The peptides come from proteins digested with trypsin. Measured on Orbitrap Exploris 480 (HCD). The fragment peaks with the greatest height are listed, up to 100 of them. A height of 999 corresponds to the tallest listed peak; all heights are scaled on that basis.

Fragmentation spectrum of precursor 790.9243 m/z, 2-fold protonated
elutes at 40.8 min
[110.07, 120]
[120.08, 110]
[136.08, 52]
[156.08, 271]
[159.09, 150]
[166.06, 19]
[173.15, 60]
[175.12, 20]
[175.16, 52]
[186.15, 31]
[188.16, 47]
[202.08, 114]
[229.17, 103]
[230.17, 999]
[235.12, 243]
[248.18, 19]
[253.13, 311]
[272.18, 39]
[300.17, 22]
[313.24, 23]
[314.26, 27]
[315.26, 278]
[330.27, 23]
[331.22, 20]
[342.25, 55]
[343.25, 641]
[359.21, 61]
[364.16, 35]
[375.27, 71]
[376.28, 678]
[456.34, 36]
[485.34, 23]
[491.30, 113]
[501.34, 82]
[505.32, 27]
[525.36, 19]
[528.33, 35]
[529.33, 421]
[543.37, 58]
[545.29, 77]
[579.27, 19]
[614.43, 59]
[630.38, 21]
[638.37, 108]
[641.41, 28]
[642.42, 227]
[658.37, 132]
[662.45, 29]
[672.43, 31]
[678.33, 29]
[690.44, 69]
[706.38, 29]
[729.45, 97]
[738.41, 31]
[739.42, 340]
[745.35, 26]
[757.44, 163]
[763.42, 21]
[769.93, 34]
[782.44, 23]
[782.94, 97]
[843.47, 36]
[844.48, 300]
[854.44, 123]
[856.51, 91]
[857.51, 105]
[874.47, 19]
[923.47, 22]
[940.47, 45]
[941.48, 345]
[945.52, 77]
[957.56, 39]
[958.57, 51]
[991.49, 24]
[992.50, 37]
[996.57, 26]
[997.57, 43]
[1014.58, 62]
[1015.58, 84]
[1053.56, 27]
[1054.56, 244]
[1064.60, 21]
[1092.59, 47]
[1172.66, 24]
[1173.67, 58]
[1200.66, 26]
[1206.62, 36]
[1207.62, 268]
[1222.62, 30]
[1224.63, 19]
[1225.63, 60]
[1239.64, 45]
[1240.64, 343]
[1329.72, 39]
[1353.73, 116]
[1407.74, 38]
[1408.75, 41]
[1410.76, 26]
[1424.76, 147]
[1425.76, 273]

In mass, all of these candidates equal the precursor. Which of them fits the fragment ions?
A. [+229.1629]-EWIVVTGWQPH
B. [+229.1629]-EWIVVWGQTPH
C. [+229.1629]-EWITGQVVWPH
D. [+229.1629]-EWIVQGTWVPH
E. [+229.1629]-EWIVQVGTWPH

A, which is [+229.1629]-EWIVVTGWQPH.

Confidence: 99%
Peak identities: 110.07 [H immonium], 156.08 [y1], 159.09 [W immonium], 230.17 [intact tag], 235.12 [y2-H2O], 253.13 [y2], 331.22 [a1], 359.21 [b1], 364.16 [y3-NH3], 545.29 [b2], 630.38 [a3], 658.37 [b3], 729.45 [a4], 757.44 [b4], 856.51 [b5], 923.47 [y8], 957.56 [b6], 996.57 [b7-H2O], 1014.58 [b7], 1172.66 [a8], 1200.66 [b8], 1408.75 [b10-NH3], 1425.76 [b10]